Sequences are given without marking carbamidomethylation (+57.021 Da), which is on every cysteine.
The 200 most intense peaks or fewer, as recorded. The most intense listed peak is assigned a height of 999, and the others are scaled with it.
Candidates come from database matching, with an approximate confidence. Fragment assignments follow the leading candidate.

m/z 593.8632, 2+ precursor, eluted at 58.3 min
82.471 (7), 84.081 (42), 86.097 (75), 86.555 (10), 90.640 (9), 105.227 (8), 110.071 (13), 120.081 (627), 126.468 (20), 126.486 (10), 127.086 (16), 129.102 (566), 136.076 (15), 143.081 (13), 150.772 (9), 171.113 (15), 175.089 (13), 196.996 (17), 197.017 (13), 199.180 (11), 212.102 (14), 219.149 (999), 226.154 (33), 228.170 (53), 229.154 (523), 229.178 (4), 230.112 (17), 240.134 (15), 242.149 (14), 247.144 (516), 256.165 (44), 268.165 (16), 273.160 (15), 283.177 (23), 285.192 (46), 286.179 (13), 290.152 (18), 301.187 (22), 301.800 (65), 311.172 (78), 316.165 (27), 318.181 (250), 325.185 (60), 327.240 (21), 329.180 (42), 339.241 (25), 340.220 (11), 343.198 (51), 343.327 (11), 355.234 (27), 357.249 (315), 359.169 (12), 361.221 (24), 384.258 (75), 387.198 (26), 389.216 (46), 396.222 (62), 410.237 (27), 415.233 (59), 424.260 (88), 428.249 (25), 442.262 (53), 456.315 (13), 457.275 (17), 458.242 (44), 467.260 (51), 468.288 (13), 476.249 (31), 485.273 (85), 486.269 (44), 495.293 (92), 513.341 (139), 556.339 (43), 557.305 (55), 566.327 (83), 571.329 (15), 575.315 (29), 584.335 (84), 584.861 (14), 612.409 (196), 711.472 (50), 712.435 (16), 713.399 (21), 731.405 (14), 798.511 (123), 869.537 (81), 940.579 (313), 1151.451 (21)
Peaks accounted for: y2 +PL = 229.154 | y3 +K = 357.249 | y4 +V = 456.315 | y5 +G = 513.341 | y6 +V = 612.409 | y7 +V = 711.472 | y8 +S = 798.511 | y9 +A = 869.537 | y10 +A = 940.579 | b2 +FV = 247.144 | b3 +A = 318.181 | b4 +A = 389.216 | b5 +S = 476.249 | b6 +V = 575.315 | b8 +VG = 731.405 | y3-H2O = 339.241 | y3-NH3 = 340.220 | b5-H2O = 458.242 | b6-H2O = 557.305 | b8-H2O = 713.399 | a2 = 219.149 | a4 = 361.221 | parent-H2O^2 = 584.861 | int. AA = 143.081 | int. VA = 171.113 | int. AAS-H2O = 212.102 | int. KP = 226.154 | int. VK = 228.170 | int. AAS = 230.112 | int. VAA = 242.149 | int. VVG = 256.165 | int. GVK = 285.192 | int. VAAS = 329.180 | int. SVVG = 343.198 | int. VVGV = 355.234 | int. VGVK = 384.258 | imm K-NH3 = 84.081 | imm L/I = 86.097 | imm F = 120.081
Likeliest peptide: FVAASVVGVKPL (99%)
Mods: none
Error: -0.3 ppm
Intensity explained: 71%
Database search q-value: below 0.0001
Protein match: acetyl-CoA C-acyltransferase (SMACR_03432, A0A8S8ZM99)
Location: 302-313
Organism: Sordaria macrospora
Neutral mass: 1185.712 Da

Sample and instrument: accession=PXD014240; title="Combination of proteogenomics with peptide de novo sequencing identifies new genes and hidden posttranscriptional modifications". Biological source: Sordaria macrospora. Conditions of this sample: strain: R19027 (wild type); genotype: wild type; genome: PRJNA391581; material: mycelium; time: 7 days; medium: BMM liquid medium; method: trypsin digestion, pH 8. enzyme=trypsin.